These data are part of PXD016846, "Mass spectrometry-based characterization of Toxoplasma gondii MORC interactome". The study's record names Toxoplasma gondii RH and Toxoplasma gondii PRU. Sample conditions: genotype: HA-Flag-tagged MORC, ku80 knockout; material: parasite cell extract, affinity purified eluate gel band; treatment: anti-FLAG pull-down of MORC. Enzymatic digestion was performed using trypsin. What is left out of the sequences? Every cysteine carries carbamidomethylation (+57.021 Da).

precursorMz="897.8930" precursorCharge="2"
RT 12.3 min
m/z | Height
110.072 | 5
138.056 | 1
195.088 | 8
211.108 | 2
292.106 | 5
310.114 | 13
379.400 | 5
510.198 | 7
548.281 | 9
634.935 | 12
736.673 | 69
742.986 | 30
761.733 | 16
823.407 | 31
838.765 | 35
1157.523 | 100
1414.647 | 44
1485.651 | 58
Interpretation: HGDAEQGNYFQSAQSR, fairly high
Calculated monoisotopic mass: 1793.7717 Da
Matched intensity: 62%
Cleavages seen: 7 of 15
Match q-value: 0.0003
From protein: Corepressor complex CRC230 (BN1205_106750, A0A0F7V117)
Location: 499-514
Stretches of unproven order: H1-G2, G7-Y9, F10-Q11, S12-R16
Peak labels: y5 = 548.281, y7 = 823.407, y10 = 1157.523, y12 = 1414.647, y13 = 1485.651, b2 = 195.088, b3 = 310.114, b5 = 510.198, b3-H2O = 292.106, imm. H = 110.072